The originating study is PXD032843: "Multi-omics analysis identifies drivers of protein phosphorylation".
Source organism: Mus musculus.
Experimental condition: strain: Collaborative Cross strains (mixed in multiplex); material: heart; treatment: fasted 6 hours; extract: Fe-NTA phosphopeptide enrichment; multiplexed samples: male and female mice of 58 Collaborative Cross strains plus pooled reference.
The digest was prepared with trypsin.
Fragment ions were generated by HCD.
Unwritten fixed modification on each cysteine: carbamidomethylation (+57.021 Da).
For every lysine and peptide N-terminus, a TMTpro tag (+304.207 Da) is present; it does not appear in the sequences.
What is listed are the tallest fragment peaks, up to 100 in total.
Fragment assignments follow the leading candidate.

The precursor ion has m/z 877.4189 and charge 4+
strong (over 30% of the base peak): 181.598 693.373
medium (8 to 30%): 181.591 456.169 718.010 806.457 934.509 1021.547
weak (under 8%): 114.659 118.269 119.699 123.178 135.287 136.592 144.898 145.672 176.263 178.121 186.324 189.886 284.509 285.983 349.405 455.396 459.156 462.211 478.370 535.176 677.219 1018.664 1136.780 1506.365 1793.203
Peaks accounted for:
693.373	b4
806.457	b5
1021.547	b7
934.509	b6
456.169	internal-PEGGD
Candidate peptides:
1. SSVDIQSPEGGDNSVPLSSIEQTPNEESSNV 60%